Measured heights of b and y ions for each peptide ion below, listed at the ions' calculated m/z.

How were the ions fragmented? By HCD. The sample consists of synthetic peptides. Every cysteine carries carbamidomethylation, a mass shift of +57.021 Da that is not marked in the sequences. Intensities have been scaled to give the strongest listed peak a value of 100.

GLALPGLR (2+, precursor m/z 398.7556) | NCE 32
171.113 | 57.5% = b2+
175.119 | 25.2% = y1+
221.642 | 13.2% = y4++
242.150 | 41.1% = b3+
345.224 | 9.3% = y3+
442.277 | 100.0% = y4+
555.361 | 12.3% = y5+
626.398 | 54.0% = y6+

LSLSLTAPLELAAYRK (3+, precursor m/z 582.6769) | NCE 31
147.113 | 10.3% = y1+
201.123 | 69.1% = b2+
303.214 | 5.0% = y2+
314.207 | 5.8% = b3+
401.239 | 6.3% = b4+
466.277 | 10.4% = y3+
530.811 | 100.0% = y9++
537.314 | 20.4% = y4+
566.330 | 47.0% = y10++
608.352 | 22.8% = y5+
616.854 | 71.3% = y11++
673.396 | 43.3% = y12++
686.408 | 3.4% = b7+
716.912 | 90.8% = y13++
721.436 | 20.5% = y6+
773.454 | 40.5% = y14++
816.970 | 35.5% = y15++
850.478 | 14.7% = y7+
963.562 | 4.7% = y8+
1060.615 | 78.0% = y9+
1131.652 | 20.2% = y10+
1232.700 | 9.6% = y11+

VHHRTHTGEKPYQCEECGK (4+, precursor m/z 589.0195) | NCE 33
147.113 | 17.0% = y1+
204.134 | 13.1% = y2+
237.135 | 44.8% = b2+
364.165 | 10.0% = y3+
585.731 | 11.1% = y9++
592.308 | 7.2% = b10++
706.314 | 100.0% = y17+++
742.811 | 5.9% = y12++
782.281 | 21.2% = y6+
793.335 | 7.2% = y13++
910.339 | 9.1% = y7+
1073.403 | 6.9% = y8+
1170.455 | 18.2% = y9+

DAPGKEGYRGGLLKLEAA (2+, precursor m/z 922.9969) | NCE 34
161.092 | 21.8% = y2+
187.071 | 24.1% = b2+
284.124 | 10.7% = b3+
290.135 | 6.8% = y3+
341.146 | 9.5% = b4+
403.219 | 8.7% = y4+
469.241 | 6.3% = b5+
531.314 | 40.1% = y5+
598.283 | 25.2% = b6+
601.302 | 12.4% = b12++
657.844 | 16.1% = b13++
721.891 | 100.0% = b14++
752.928 | 7.1% = y14++
778.433 | 79.9% = b15++
829.965 | 97.5% = y16++
842.954 | 82.3% = b16++
865.483 | 55.1% = y17++
878.473 | 41.6% = b17++
1201.596 | 15.4% = b12+
1247.711 | 27.8% = y12+
1314.680 | 24.9% = b13+
1376.753 | 24.1% = y13+
1442.775 | 11.8% = b14+

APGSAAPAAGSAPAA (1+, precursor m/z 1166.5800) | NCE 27
258.145 | 11.8% = y3+
313.151 | 5.9% = b4+
329.182 | 5.8% = y4+
384.188 | 28.7% = b5+
455.225 | 64.5% = b6+
544.273 | 5.8% = y7+
552.278 | 14.3% = b7+
623.315 | 37.2% = b8+
694.352 | 42.5% = b9+
712.362 | 98.4% = y9+
751.373 | 15.1% = b10+
783.400 | 15.9% = y10+
838.405 | 29.9% = b11+
909.442 | 100.0% = b12+
998.490 | 3.9% = y13+
1077.532 | 9.3% = b14+
1095.543 | 6.5% = y14+

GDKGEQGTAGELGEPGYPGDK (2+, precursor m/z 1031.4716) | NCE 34
147.113 | 4.7% = y1+
262.140 | 8.4% = y2+
301.151 | 2.9% = b3+
319.161 | 8.3% = y3+
358.172 | 5.3% = b4+
416.214 | 100.0% = y4+
487.215 | 7.6% = b5+
579.277 | 8.2% = y5+
615.273 | 4.7% = b6+
636.299 | 3.1% = y6+
672.295 | 2.4% = b7+
733.352 | 53.8% = y7+
773.342 | 2.2% = b8+
844.380 | 4.7% = b9+
862.394 | 2.1% = y8+
901.401 | 1.9% = b10+
919.416 | 7.0% = y9+
945.447 | 1.2% = y19++
1030.444 | 3.3% = b11+
1143.528 | 3.1% = b12+
1161.542 | 1.6% = y11+
1200.549 | 1.6% = b13+
1218.564 | 4.5% = y12+
1289.601 | 3.2% = y13+
1329.592 | 8.0% = b14+
1390.649 | 1.1% = y14+
1447.670 | 4.5% = y15+
1483.666 | 1.2% = b16+
1575.729 | 1.6% = y16+
1646.729 | 3.2% = b17+

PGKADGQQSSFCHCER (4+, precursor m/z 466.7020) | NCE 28
155.081 | 4.9% = b2+
175.119 | 7.9% = y1+
201.089 | 2.8% = y4+++
235.124 | 11.5% = b5++
283.176 | 6.4% = b3+
301.129 | 6.2% = y4++
304.162 | 6.0% = y2+
327.664 | 12.2% = b7++
354.214 | 4.8% = b4+
381.145 | 15.0% = y5++
391.693 | 9.4% = b8++
454.679 | 22.3% = y6++
464.192 | 24.6% = y3+
469.241 | 12.2% = b5+
498.195 | 36.6% = y7++
541.711 | 100.0% = y8++
589.583 | 41.0% = y15+++
601.251 | 26.0% = y4+
605.740 | 31.9% = y9++
654.321 | 11.7% = b7+
698.280 | 8.7% = y11++
761.282 | 11.6% = y5+
791.312 | 8.4% = y13++
908.350 | 6.4% = y6+

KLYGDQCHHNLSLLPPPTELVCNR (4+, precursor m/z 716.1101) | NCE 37
175.119 | 32.2% = y1+
242.186 | 11.4% = b2+
289.162 | 12.9% = y2+
405.250 | 6.9% = b3+
449.193 | 30.6% = y3+
456.216 | 6.8% = b11+++
494.748 | 18.6% = y8++
543.274 | 88.2% = y9++
548.261 | 49.4% = y4+
570.256 | 18.1% = b9++
577.298 | 11.1% = b5+
591.800 | 37.6% = y10++
627.278 | 35.5% = b10++
661.345 | 47.0% = y5+
683.820 | 34.3% = b11++
705.357 | 8.4% = b6+
727.336 | 76.6% = b12++
783.878 | 66.8% = b13++
790.388 | 43.2% = y6+
840.420 | 49.6% = b14++
891.435 | 35.2% = y7+
988.488 | 100.0% = y8+
1002.446 | 12.5% = b8+
1085.541 | 59.2% = y9+
1182.594 | 11.1% = y10+

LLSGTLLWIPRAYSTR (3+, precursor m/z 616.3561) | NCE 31
175.119 | 3.0% = y1+
227.175 | 10.3% = b2+
314.207 | 0.8% = b3+
425.730 | 1.6% = y7++
472.277 | 0.8% = b5+
482.272 | 3.6% = y8++
526.262 | 0.5% = y4+
575.312 | 5.9% = y9++
631.854 | 8.7% = y10++
688.396 | 9.2% = y11++
738.920 | 6.4% = y12++
767.430 | 14.5% = y13++
810.946 | 100.0% = y14++
850.453 | 1.6% = y7+
867.489 | 13.6% = y15++